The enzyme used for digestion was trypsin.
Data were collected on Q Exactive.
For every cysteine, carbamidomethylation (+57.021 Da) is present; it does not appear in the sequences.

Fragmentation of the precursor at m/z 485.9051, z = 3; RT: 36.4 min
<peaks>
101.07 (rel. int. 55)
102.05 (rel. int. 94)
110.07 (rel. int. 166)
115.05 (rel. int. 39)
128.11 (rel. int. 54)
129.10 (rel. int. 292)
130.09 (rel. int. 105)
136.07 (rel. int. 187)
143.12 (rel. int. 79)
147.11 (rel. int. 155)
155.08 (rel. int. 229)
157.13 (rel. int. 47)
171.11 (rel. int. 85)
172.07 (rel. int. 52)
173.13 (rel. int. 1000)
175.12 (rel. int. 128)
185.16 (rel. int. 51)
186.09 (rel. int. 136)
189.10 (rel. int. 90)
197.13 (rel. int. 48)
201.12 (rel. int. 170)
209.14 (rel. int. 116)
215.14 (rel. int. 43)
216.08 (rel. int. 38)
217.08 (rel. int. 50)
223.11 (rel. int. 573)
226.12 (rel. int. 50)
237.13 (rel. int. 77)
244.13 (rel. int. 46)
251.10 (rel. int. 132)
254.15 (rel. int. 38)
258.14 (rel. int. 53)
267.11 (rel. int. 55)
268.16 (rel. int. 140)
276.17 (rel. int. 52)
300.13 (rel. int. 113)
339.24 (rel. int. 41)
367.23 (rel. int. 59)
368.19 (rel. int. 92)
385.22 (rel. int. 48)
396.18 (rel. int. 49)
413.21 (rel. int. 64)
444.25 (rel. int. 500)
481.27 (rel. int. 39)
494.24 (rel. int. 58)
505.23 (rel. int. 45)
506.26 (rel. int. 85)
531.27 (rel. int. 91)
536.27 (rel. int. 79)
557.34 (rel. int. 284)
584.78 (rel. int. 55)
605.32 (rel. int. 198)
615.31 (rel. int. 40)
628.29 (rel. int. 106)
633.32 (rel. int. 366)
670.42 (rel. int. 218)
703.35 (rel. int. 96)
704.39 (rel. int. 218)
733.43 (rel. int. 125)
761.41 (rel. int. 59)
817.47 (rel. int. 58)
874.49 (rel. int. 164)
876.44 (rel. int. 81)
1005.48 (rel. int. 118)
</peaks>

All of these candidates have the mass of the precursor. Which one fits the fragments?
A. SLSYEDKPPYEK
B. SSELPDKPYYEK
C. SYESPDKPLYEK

SLSYEDKPPYEK, labeled A. Matched b and y ions per candidate: 9 for A, 1 for B and 2 for C.

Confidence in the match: 99%
Ions assigned:
173.13,a2
633.32,y5
129.10,y1-H2O
136.07,Imm-Y
201.12,b2
147.11,y1
1005.48,y8
628.29,y10^2
130.09,y1-NH3
102.05,Imm-E
876.44,y7
536.27,y4
761.41,y6
494.24,y8-H2O^2
584.78,y9^2
258.14,y2-H2O
615.31,y5-H2O